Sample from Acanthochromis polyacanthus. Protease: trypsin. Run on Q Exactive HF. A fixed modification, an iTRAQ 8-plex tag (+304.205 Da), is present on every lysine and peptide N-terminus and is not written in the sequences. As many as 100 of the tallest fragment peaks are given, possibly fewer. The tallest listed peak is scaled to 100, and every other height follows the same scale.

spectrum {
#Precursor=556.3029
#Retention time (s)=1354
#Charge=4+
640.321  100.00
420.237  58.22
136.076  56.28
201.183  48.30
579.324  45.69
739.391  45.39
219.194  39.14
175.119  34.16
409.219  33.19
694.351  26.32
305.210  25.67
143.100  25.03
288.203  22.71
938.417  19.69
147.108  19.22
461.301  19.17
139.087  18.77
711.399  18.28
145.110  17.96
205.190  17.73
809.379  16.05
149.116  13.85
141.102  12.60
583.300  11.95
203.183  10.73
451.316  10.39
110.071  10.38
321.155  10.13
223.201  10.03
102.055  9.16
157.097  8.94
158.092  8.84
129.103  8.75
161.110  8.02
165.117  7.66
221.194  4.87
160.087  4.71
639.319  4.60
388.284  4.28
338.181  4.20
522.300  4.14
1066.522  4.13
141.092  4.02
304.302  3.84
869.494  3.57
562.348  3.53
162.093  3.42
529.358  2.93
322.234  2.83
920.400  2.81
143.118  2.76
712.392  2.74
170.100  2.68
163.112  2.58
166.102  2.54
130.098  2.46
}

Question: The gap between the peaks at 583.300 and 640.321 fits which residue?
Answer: It works out to 57.021, which fits glycine (G) (residue mass 57.021).

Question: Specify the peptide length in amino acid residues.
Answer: Residues: 14.

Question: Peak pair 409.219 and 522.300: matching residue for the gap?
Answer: They sit 113.081 apart, and that matches leucine or isoleucine (L/I) (residue mass 113.084).

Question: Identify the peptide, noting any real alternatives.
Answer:
  DYGVLKEDDGIAYR - 99%

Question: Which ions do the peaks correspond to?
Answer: 175.119: y1; 338.181: y2; 409.219: y3; 522.300: y4; 579.324: y5; 694.351: y6; 809.379: y7; 938.417: y8; 420.237: b1; 583.300: b2; 640.321: b3; 739.391: b4; 158.092: y1-NH3; 321.155: y2-NH3; 920.400: y8-H2O; 711.399: a4; 129.103: int(GV-CO); 157.097: int(GV); 562.348: int(KE); 102.055: E immonium; 136.076: Y immonium; 305.210: tag ion

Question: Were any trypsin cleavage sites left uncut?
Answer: Yes: after K6 (1 in all).

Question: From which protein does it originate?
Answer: Peroxiredoxin-1 (A0A3Q1GHX9), residues 114 to 127.